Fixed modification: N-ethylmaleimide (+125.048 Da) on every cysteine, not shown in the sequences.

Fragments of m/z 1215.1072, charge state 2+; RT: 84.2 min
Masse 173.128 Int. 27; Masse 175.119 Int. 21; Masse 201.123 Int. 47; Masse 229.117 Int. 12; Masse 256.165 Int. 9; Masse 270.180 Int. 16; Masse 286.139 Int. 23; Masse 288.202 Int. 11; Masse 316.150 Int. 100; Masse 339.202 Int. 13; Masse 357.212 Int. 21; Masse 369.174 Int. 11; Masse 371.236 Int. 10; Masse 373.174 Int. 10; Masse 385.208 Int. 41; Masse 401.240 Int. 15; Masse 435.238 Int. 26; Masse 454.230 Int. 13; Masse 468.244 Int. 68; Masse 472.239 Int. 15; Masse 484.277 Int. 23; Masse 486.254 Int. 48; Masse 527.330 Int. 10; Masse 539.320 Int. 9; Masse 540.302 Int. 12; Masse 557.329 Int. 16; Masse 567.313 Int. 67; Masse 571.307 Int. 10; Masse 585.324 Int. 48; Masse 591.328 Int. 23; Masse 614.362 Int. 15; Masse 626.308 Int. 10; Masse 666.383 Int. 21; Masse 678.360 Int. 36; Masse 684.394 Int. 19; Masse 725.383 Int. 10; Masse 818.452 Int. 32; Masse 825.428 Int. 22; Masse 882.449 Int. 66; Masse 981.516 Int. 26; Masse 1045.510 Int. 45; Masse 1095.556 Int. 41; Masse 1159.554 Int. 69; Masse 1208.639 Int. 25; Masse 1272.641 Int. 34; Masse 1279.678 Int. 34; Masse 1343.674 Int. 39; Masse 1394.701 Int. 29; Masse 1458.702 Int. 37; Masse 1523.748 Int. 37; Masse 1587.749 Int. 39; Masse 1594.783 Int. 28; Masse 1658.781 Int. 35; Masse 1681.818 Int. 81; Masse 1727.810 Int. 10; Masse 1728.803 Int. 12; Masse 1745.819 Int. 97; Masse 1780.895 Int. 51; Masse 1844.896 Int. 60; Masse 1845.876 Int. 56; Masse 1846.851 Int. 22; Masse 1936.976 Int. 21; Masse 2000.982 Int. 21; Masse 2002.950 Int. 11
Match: TVDIGVVSAEDALNYGFSGVM[Oxidation]LR
Certainty: 0.99
Formula: C106H169N27O36S
Bond coverage: 20 of 22
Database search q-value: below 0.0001
Protein match: NADH dehydrogenase [ubiquinone] iron-sulfur protein 2, mitochondrial (Ndufs2, Q641Y2)
Location: 272-294
Order not shown by the fragments: T1-V2, G19-V20
Annotated peaks: 175.119 y1, 288.202 y2, 435.238 y3, 591.328 y5, 678.360 y6, 825.428 y7, 882.449 y8, 1045.510 y9, 1159.554 y10, 1272.641 y11, 1343.674 y12, 1458.702 y13, 1587.749 y14, 1658.781 y15, 1745.819 y16, 1844.896 y17, 2000.982 y19, 201.123 b2, 316.150 b3, 486.254 b5, 585.324 b6, 684.394 b7, 527.330 y5-CH4SO, 614.362 y6-CH4SO, 818.452 y8-CH4SO, 981.516 y9-CH4SO, 1095.556 y10-CH4SO, 1208.639 y11-CH4SO, 1279.678 y12-CH4SO, 1394.701 y13-CH4SO, 1523.748 y14-CH4SO, 1594.783 y15-CH4SO, 1681.818 y16-CH4SO, 1727.810 y16-H2O, 1780.895 y17-CH4SO, 1936.976 y19-CH4SO, 468.244 b5-H2O, 567.313 b6-H2O, 666.383 b7-H2O, 173.128 a2, 557.329 a6, 229.117 int(DI), 256.165 int(GVV), 270.180 int(IGV), 286.139 int(DIG), 357.212 int(VVSA), 385.208 int(VDIG), 1728.803 y16-H2O isotope

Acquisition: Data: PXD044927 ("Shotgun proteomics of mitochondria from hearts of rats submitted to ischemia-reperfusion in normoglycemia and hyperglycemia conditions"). Source species: Rattus norvegicus. Conditions of this sample: material: cardiac mitochondria; treatment: ex vivo ischemia-reperfusion; medium: hyperglycemic Krebs-Henseleit buffer. The digesting enzyme was trypsin. Instrument of acquisition: Q Exactive HF.